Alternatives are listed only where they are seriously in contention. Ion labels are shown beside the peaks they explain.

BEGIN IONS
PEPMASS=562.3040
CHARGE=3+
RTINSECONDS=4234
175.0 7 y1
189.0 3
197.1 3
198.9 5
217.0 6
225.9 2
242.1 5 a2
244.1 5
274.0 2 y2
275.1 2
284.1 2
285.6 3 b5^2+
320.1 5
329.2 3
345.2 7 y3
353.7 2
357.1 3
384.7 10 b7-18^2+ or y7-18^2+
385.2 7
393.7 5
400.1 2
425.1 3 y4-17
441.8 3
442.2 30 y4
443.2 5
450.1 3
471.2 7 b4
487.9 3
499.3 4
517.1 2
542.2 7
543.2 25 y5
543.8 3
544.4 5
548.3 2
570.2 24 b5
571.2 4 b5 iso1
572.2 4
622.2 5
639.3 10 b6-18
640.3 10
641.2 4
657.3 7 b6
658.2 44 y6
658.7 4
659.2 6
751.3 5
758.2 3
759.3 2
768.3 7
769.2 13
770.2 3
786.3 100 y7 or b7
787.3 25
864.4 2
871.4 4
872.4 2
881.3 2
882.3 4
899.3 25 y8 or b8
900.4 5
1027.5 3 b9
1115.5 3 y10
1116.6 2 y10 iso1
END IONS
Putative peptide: RINSVSELQDTPAVR 99%
PTMs: none
Formula: C70H121N23O25
Calculated mass: 1683.8904 Da
Cleavages seen: 9 of 14
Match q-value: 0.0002
Precursor neutral mass: 1683.890 Da

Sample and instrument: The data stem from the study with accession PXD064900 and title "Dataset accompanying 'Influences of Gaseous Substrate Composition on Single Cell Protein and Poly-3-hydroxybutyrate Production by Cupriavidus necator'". Organism of origin: Cupriavidus necator H16. Conditions of this sample: strain: H16 (ATCC 17699); material: cell pellet; medium: defined minimal medium DSM 55 modified. Proteolysis was carried out with trypsin. The instrument used was Orbitrap Fusion Lumos. Fragment tolerance: 0.5 m/z.